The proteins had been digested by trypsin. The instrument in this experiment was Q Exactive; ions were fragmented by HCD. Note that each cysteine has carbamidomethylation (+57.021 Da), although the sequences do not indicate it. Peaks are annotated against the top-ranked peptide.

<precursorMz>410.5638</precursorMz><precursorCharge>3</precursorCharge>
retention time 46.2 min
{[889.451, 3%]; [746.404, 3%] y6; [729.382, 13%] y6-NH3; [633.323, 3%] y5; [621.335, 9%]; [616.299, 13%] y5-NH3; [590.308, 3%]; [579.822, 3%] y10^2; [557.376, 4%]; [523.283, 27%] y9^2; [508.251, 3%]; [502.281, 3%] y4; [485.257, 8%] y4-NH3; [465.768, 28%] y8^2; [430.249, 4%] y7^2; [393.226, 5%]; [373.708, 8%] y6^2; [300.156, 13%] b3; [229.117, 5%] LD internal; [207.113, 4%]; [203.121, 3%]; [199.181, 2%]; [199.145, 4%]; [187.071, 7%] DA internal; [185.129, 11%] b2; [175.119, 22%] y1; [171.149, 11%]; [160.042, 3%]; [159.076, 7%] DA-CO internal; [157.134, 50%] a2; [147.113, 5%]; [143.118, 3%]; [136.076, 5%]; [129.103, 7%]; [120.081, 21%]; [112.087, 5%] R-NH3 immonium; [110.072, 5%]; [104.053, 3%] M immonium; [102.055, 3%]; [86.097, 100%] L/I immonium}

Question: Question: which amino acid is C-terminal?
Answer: It is arginine (R).

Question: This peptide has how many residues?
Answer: It contains 11 residues.

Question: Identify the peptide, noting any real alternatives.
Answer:
  ALDAILMGNRR (secure)

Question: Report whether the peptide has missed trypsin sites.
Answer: The chain stayed uncut after R10, which makes 1.